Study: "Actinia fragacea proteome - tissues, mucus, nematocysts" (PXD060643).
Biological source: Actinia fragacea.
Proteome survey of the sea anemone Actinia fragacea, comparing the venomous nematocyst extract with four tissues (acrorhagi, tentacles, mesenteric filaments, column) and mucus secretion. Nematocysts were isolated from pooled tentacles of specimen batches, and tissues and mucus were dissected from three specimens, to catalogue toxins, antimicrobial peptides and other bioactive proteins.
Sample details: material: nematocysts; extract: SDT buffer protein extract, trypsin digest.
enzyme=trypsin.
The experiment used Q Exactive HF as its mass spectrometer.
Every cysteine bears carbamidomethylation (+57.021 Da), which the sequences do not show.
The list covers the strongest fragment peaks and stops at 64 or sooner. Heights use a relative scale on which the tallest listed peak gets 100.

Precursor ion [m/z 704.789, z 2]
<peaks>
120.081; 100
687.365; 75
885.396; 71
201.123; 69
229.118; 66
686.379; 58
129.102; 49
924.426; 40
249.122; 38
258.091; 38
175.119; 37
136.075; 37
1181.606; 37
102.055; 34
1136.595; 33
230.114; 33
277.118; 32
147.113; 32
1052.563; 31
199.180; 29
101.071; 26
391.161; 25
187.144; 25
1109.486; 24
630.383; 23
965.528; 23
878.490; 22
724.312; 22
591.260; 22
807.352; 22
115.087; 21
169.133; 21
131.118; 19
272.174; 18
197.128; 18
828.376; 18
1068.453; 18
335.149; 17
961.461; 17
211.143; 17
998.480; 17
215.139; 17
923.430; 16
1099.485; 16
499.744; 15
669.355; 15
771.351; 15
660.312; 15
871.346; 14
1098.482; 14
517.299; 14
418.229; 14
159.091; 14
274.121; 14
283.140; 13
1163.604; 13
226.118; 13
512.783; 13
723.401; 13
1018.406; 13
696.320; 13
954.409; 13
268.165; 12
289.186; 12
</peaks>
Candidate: FENFM(ox)ELM(ox)CR - confident, 99%
Share of listed intensity explained: 23% | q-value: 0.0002 | Protein match: Calmodulin-like protein 12 (LOC116305655, A0A6P8IVY0)
Annotation:
| m/z | ion |
|---|---|
| 102.055 | imm E |
| 120.081 | imm F |
| 175.119 | y1 |
| 249.122 | a2 |
| 277.118 | b2 |
| 335.149 | y2 |
| 391.161 | b3 |
| 660.312 | y5-CH4SO |
| 724.312 | y5 |
| 807.352 | y6-CH4SO |
| 871.346 | y6 |
| 1018.406 | y7 |
| 1068.453 | y8-CH4SO |
Another precursor seems to contribute: VEESSTFLVEAAK, 2+, precursor 705.36. Ions: y1 147.113, b2 229.118, y3 289.186, y4 418.229, y5 517.299, y6 630.383, y9 965.528, y10 1052.563, y11 1181.606